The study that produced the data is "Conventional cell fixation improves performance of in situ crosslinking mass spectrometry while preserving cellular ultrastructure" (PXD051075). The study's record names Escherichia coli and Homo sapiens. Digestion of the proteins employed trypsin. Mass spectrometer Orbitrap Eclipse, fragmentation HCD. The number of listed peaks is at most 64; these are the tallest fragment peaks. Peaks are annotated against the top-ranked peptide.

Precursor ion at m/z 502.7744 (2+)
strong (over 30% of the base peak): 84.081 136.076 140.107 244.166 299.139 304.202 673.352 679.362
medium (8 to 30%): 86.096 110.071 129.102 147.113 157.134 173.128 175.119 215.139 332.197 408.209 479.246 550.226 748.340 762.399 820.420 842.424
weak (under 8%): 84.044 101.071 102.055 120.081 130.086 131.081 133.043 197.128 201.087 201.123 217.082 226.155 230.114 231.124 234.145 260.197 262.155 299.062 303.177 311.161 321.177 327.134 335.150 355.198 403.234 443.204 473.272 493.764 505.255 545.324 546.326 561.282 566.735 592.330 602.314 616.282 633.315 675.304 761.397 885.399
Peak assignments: y1 (147.113), y2 (244.166), y4 (473.272), y5 (602.314), y6 (673.352), y7 (820.420), b2 (332.197), b3 (403.234), y1-H2O (129.102), y1-NH3 (130.086), y2-H2O (226.155), y3-NH3 (355.198), a1 (157.134), a2 (304.202), imm E-H2O (84.044), imm K-NH3 (84.081), imm Q (101.071), imm E (102.055), imm F (120.081)
Leading candidate: K(prop)FAETQPK
Conf.: probable, 90%
PTMs: propionylation on K1; Elemental formula: C46H73N11O14; Calculated mass: 1003.5338 Da; Backbone bonds with an ion: 6 of 7; Observed mass: 1003.534 Da; Residues whose order the peaks leave open: T5-Q6